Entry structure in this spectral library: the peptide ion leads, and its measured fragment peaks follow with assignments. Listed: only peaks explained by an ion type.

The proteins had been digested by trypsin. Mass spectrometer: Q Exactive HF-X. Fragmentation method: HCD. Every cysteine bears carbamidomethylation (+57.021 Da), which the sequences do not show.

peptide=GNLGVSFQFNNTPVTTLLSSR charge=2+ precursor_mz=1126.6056
(120.083 0.044) [imm(F)] (172.074 0.067) [b2] (175.121 0.081) [y1] (262.154 0.125) [y2]
(276.139 0.040) [internal FQ] (285.159 0.071) [b3] (325.155 0.201) [b4-NH3] (342.182 0.200) [b4]
(349.188 0.456) [y3] (363.171 0.067) [internal SFQ] (413.257 0.156) [a5] (424.225 0.169) [b5-NH3]
(441.251 0.151) [b5] (462.274 0.252) [y4] (511.259 0.105) [b6-NH3] (528.285 0.069) [b6]
(575.360 0.167) [y5] (657.341 0.052) [b7-H2O] (658.323 0.100) [b7-NH3] (676.412 0.159) [y6]
(777.459 0.281) [y7] (785.400 0.036) [b8-H2O] (786.391 0.085) [b8-NH3] (803.415 0.039) [b8]
(933.462 0.060) [b9-NH3] (950.493 0.045) [b9] (973.581 1.000) [y9] (1074.629 0.273) [y10]
(1117.601 0.054) [precursor-H2O²⁺] (1188.676 0.246) [y11] (1279.623 0.058) [b12] (1302.718 0.389) [y12]
(1432.763 0.057) [y13-NH3] (1449.792 0.424) [y13] (1560.831 0.070) [y14-NH3] (1577.852 0.258) [y14]
(1724.916 0.113) [y15] (1811.959 0.221) [y16]
Estimated confidence: confident